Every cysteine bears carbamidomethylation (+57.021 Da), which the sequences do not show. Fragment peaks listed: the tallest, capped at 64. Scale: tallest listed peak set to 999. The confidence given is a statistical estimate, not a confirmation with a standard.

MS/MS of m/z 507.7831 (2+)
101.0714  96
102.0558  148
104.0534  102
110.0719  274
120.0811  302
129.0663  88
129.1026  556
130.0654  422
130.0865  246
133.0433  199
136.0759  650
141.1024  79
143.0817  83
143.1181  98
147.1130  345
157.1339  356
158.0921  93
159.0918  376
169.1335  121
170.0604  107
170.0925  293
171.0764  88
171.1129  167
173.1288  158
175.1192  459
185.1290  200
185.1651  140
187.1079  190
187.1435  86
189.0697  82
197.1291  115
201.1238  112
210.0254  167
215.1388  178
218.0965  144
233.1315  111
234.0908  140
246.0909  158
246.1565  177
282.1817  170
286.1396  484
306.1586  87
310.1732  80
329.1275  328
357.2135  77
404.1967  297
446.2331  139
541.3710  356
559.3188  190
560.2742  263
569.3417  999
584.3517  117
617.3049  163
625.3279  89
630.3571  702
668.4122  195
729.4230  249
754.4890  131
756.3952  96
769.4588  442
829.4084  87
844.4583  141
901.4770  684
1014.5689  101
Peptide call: IGDVALT[Formyl]AAR (90%)
Modifications: formylation on T7
Formula: C43H75N13O15
Monoisotopic mass: 1013.5506 Da
Precursor error: +1.1 ppm
Backbone bonds with an ion: 8 of 9
Labelled peaks:
101.0714  96 "unassigned"
102.0558  148 "unassigned"
104.0534  102 "unassigned"
110.0719  274 "unassigned"
120.0811  302 "unassigned"
129.0663  88 "unassigned"
129.1026  556 "unassigned"
130.0654  422 "unassigned"
130.0865  246 "unassigned"
133.0433  199 "unassigned"
136.0759  650 "unassigned"
141.1024  79 "unassigned"
143.0817  83 "unassigned"
143.1181  98 "a2"
147.1130  345 "unassigned"
157.1339  356 "unassigned"
158.0921  93 "y1-17"
159.0918  376 "unassigned"
169.1335  121 "unassigned"
170.0604  107 "unassigned"
170.0925  293 "unassigned"
171.0764  88 "unassigned"
171.1129  167 "b2"
173.1288  158 "unassigned"
175.1192  459 "y1"
185.1290  200 "unassigned"
185.1651  140 "unassigned"
187.1079  190 "unassigned"
187.1435  86 "unassigned"
189.0697  82 "unassigned"
197.1291  115 "unassigned"
201.1238  112 "unassigned"
210.0254  167 "unassigned"
215.1388  178 "unassigned"
218.0965  144 "unassigned"
233.1315  111 "unassigned"
234.0908  140 "unassigned"
246.0909  158 "unassigned"
246.1565  177 "y2"
282.1817  170 "unassigned"
286.1396  484 "b3"
306.1586  87 "unassigned"
310.1732  80 "unassigned"
329.1275  328 "unassigned"
357.2135  77 "unassigned"
404.1967  297 "unassigned"
446.2331  139 "y4"
541.3710  356 "unassigned"
559.3188  190 "y5"
560.2742  263 "unassigned"
569.3417  999 "unassigned"
584.3517  117 "unassigned"
617.3049  163 "unassigned"
625.3279  89 "unassigned"
630.3571  702 "y6"
668.4122  195 "unassigned"
729.4230  249 "y7"
754.4890  131 "unassigned"
756.3952  96 "unassigned"
769.4588  442 "unassigned"
829.4084  87 "unassigned"
844.4583  141 "y8"
901.4770  684 "y9"
1014.5689  101 "unassigned"

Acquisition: organism=Trypanosoma brucei. Sample conditions: material: cells; time: bloodstream form. Digestion protease: trypsin. The instrument used was Q Exactive. The software merged each recognised isotope cluster into one peak at charge 1.